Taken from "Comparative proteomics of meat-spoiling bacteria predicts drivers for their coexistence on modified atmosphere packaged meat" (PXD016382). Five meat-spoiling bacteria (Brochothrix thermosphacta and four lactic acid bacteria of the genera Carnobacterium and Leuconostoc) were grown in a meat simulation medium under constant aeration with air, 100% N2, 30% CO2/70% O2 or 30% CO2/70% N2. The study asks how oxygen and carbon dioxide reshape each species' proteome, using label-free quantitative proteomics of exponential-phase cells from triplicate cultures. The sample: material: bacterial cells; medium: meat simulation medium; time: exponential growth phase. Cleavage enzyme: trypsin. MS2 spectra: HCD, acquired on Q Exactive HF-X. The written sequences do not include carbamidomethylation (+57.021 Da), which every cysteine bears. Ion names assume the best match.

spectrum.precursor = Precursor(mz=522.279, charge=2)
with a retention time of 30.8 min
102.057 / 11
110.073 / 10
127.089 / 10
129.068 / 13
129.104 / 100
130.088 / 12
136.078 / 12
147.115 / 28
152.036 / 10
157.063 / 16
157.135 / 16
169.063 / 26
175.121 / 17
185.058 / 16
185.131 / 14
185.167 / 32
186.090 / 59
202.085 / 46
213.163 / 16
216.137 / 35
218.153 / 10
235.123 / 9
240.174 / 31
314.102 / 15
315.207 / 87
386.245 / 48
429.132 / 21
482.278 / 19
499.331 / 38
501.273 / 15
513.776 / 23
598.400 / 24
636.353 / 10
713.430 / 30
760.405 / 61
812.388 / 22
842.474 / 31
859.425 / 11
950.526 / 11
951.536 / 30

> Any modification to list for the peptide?
No, nothing to report.

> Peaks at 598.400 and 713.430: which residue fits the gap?
That is a gap of 115.030, so it matches aspartate (D) (residue mass 115.027).

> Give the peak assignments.
y1-H2O at 129.104; y3 at 315.207; y4 at 386.245; b2 at 202.085; y5 at 499.331; y8 at 842.474; y7 at 713.430; y1 at 147.115; y6 at 598.400; b4-NH3 at 429.132; b2-NH3 at 185.058; b3-NH3 at 314.102; y1-NH3 at 130.088; immonium E at 102.057; y2 at 218.153

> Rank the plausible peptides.
SNEDVIAPAK
Posterior probability: 0.99

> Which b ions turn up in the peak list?
b2.

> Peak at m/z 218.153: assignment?
The identity of the m/z 218.153 peak is y2: the last 2 residues (AK), charge 1+.

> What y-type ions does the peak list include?
y1, y2, y3, y4, y5, y6, y7 and y8.